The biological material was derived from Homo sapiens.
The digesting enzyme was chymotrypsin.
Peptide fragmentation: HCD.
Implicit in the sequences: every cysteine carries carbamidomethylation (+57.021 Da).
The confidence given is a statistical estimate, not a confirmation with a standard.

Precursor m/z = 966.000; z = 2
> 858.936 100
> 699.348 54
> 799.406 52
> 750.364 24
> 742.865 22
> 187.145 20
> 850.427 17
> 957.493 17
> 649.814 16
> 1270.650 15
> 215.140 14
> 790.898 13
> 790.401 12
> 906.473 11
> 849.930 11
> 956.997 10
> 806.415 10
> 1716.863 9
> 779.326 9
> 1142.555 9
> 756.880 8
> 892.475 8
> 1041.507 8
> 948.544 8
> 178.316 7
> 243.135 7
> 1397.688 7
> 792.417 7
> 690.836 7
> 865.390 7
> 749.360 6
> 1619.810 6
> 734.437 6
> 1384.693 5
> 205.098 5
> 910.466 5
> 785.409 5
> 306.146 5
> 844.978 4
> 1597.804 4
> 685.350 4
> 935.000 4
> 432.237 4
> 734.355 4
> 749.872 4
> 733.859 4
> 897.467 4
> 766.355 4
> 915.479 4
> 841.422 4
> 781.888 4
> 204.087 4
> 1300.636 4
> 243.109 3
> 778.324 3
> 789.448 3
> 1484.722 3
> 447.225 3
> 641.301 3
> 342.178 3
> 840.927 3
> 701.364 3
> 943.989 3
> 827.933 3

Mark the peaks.
| m/z | ion |
|---|---|
| 187.145 | a2 |
| 215.140 | b2 |
| 243.109 | int(NQ) |
| 342.178 | int(NQV) |
| 447.225 | b8-NH3++ |
| 756.880 | b13++ |
| 789.448 | y7 |
| 806.415 | b14++ |
| 840.927 | b15-H2O++ |
| 841.422 | b15-NH3++ |
| 849.930 | b15++ |
| 850.427 | y15-NH3++ |
| 858.936 | y15++ |
| 897.467 | b16-H2O++ |
| 906.473 | b16++ |
| 910.466 | b8 |
| 915.479 | y16++ |
| 956.997 | precursor-H2O++ |
| 957.493 | precursor-NH3++ |
| 1041.507 | b9 |
| 1142.555 | b10 |
| 1270.650 | b11 |
| 1384.693 | b12 |
| 1619.810 | y14 |
| 1716.863 | y15 |

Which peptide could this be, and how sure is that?
1. TLPPSREEMTKNQVSLT [99%]

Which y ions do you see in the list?
y7, y14, y15 and y16.

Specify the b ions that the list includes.
b2, b8, b9, b10, b11, b12, b13, b14, b15 and b16.

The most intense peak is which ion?
The peak at m/z 858.936 is assigned to y15++, which represents the last 15 residues (PPSREEMTKNQVSLT), charge 2+.